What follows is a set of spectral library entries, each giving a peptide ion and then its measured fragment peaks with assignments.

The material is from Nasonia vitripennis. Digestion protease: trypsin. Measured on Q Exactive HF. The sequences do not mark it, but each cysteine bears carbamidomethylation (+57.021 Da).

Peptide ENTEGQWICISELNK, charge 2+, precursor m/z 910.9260
    [129.102, 39.2] [y1-H2O]
    [136.076, 27.7]
    [147.113, 21.9] [y1]
    [171.113, 9.7]
    [175.119, 18.4]
    [187.144, 15.6]
    [199.108, 10.1]
    [213.087, 10.7] [int. TE-H2O]
    [215.140, 9.6]
    [226.082, 20.8] [b2-H2O]
    [231.096, 14.7] [int. TE]
    [244.093, 21.7] [b2]
    [261.156, 31.4] [y2]
    [299.137, 9.7]
    [309.118, 19.8]
    [327.130, 30.3] [b3-H2O]
    [345.140, 12.8] [b3]
    [374.239, 21.0] [y3]
    [438.163, 23.5]
    [456.171, 16.4] [b4-H2O]
    [495.181, 12.8]
    [503.283, 19.3] [y4]
    [513.192, 12.3] [b5-H2O]
    [590.314, 65.6] [y5]
    [641.251, 14.8] [b6-H2O]
    [642.235, 13.0] [b6-NH3]
    [703.397, 24.1] [y6]
    [775.425, 10.0]
    [827.330, 19.3] [b7-H2O]
    [828.316, 12.3] [b7-NH3]
    [845.370, 9.8]
    [863.427, 100.0] [y7]
    [902.453, 10.8]
    [941.414, 9.9]
    [976.515, 66.9] [y8]
    [1162.592, 75.5] [y9]
    [1346.713, 10.4]
    [1347.672, 48.9] [y11]
    [1476.724, 14.4] [y12]
    [1612.817, 10.0]
Match probability: 0.99

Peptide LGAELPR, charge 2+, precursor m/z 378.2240
    [56.050, 5.3]
    [70.066, 16.0] [Imm-P]
    [72.081, 28.7]
    [84.045, 3.7] [Imm-E-H2O]
    [84.081, 26.8]
    [86.097, 100.0] [Imm-L/I]
    [87.056, 3.5]
    [110.071, 12.0]
    [120.081, 19.9]
    [129.066, 3.3]
    [129.102, 29.9]
    [130.086, 10.7]
    [136.075, 46.6]
    [143.118, 8.2] [a2]
    [147.113, 19.1]
    [169.096, 7.1]
    [171.113, 11.7] [b2]
    [175.119, 11.1] [y1]
    [181.097, 3.6]
    [186.124, 3.3]
    [199.180, 5.8]
    [201.124, 3.8]
    [227.176, 3.3]
    [251.150, 3.4]
    [255.144, 4.1] [y2-NH3]
    [260.196, 11.0]
    [272.172, 5.2] [y2]
    [282.180, 3.5]
    [288.202, 9.9]
    [294.180, 8.3]
    [299.139, 15.2]
    [345.666, 3.0]
    [346.673, 21.0]
    [373.281, 3.2]
    [385.255, 6.1] [y3]
    [428.286, 13.3]
    [514.298, 5.7] [y4]
    [529.310, 3.5]
    [585.333, 6.8] [y5]
    [642.356, 15.7] [y6]
Match probability: 0.99

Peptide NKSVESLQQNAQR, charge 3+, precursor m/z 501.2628
    [110.072, 48.8]
    [129.102, 76.1]
    [130.086, 23.8]
    [147.113, 33.3]
    [173.129, 14.9]
    [175.119, 33.3] [y1]
    [226.118, 13.4] [b2-NH3]
    [234.098, 16.7]
    [243.145, 12.0] [b2]
    [252.109, 49.9]
    [303.176, 13.5] [y2]
    [363.685, 21.4]
    [372.702, 10.2]
    [374.215, 27.7] [y3]
    [387.176, 10.2]
    [434.705, 10.5]
    [443.709, 27.6]
    [453.190, 14.6]
    [462.196, 19.0]
    [466.199, 16.8]
    [474.711, 38.4]
    [483.214, 9.8]
    [483.714, 22.7]
    [488.258, 65.1] [y4]
    [491.727, 15.9]
    [558.282, 16.5] [b5]
    [566.265, 11.9]
    [586.294, 28.8]
    [599.291, 23.9] [y5-NH3]
    [608.260, 16.0]
    [610.277, 11.4]
    [616.315, 100.0] [y5]
    [627.306, 35.9] [b6-H2O]
    [645.319, 43.4] [b6]
    [694.832, 10.9]
    [710.327, 14.7]
    [727.349, 48.4] [y6-NH3]
    [744.379, 62.0] [y6]
    [749.358, 40.1]
    [758.401, 13.3] [b7]
Match probability: 0.99

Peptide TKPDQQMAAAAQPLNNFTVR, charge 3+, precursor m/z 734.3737
    [171.149, 5.3]
    [175.119, 12.8] [y1]
    [183.149, 6.2]
    [199.143, 8.9]
    [200.103, 7.1] [int. AQ]
    [230.150, 6.0] [b2]
    [480.765, 20.6] [y8²⁺]
    [481.260, 22.6]
    [486.232, 8.1] [b9²⁺]
    [509.249, 29.5]
    [535.791, 6.7] [y9-H2O²⁺]
    [543.287, 54.7]
    [606.302, 5.3]
    [636.347, 6.3] [y5]
    [655.381, 8.1]
    [656.378, 8.6]
    [671.280, 6.8] [int. PDQQMA]
    [707.350, 20.4]
    [717.329, 6.2]
    [742.311, 5.9]
    [750.387, 18.4] [y6]
    [797.397, 7.4]
    [827.472, 7.5]
    [863.478, 8.9] [y7]
    [881.904, 7.2]
    [900.425, 7.0] [b8]
    [915.491, 7.8]
    [923.406, 4.9]
    [960.524, 100.0] [y8]
    [971.462, 12.0] [b9]
    [1013.457, 10.6]
    [1042.493, 9.1] [b10]
    [1043.516, 10.3]
    [1071.562, 6.9] [y9-NH3]
    [1088.588, 8.8] [y9]
    [1113.537, 7.7] [b11]
    [1142.507, 6.9]
    [1157.573, 7.0]
    [1159.615, 5.1] [y10]
    [1241.590, 7.6] [b12]
Match probability: 0.99

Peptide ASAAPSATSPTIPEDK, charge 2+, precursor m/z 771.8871
    [129.102, 15.7] [y1-H2O]
    [143.082, 6.7] [int. AA]
    [147.113, 6.8] [y1]
    [167.081, 9.3] [int. PS-H2O]
    [175.119, 11.1]
    [185.093, 9.7] [int. PS]
    [187.144, 8.7]
    [202.082, 7.2]
    [212.103, 65.6] [b3-H2O]
    [230.113, 45.4] [b3]
    [238.119, 9.4] [int. APS-H2O]
    [244.165, 6.1]
    [256.129, 13.2] [int. APS]
    [262.140, 12.0] [y2]
    [273.156, 18.3] [a4]
    [301.150, 21.0] [b4]
    [426.195, 5.9]
    [444.210, 9.4] [int. PSATS]
    [488.234, 100.0] [y4]
    [612.803, 7.0] [y12-H2O²⁺]
    [621.812, 36.6] [y12²⁺]
    [631.375, 8.7]
    [656.352, 10.4]
    [691.363, 6.3]
    [727.397, 6.8]
    [737.385, 13.3]
    [754.357, 6.5]
    [755.393, 18.1]
    [762.862, 9.6]
    [763.359, 10.5]
    [790.434, 6.4]
    [799.419, 26.2] [y7]
    [867.428, 7.0]
    [886.454, 16.7] [y8]
    [987.497, 16.7] [y9]
    [1058.534, 12.4] [y10]
    [1081.552, 12.5]
    [1145.568, 13.6] [y11]
    [1233.630, 8.1]
    [1242.621, 69.4] [y12]
Match probability: 0.99